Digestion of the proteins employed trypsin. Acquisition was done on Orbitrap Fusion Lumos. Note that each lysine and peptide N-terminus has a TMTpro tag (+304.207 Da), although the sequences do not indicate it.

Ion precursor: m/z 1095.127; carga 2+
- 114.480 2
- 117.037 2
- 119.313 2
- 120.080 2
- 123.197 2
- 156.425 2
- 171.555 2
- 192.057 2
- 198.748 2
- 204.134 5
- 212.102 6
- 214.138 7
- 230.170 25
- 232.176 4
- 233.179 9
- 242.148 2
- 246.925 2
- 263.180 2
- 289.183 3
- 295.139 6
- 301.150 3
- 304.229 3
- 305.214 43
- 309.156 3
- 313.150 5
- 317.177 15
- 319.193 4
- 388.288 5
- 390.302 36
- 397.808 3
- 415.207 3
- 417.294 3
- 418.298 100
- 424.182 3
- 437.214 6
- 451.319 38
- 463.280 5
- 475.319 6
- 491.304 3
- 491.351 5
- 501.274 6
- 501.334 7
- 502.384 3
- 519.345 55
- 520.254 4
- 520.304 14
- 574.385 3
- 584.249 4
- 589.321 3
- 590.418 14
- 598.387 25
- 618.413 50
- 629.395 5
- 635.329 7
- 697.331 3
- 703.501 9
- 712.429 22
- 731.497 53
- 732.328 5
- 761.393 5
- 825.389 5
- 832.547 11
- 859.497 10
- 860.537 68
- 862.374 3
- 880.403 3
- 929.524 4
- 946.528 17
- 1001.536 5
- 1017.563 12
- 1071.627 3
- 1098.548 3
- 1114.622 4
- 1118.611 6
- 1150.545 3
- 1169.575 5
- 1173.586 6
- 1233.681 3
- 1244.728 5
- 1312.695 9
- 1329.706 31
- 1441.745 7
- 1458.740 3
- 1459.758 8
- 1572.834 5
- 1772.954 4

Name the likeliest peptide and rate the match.
1. LTVLEPNTASFNFK	very high, 99%

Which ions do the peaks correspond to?
451.32 is y1 | 598.39 is y2 | 712.43 is y3 | 859.50 is y4 | 946.53 is y5 | 1017.56 is y6 | 1118.61 is y7 | 1329.71 is y9 | 1458.74 is y10 | 418.30 is b1 | 519.35 is b2 | 618.41 is b3 | 731.50 is b4 | 860.54 is b5 | 1071.63 is b7 | 501.33 is b2-H2O | 390.30 is a1 | 491.35 is a2 | 590.42 is a3 | 703.50 is a4 | 832.55 is a5 | 212.10 is int. PN | 295.14 is int. PNT-H2O | 313.15 is int. PNT | 120.08 is Imm-F | 305.21 is tag ion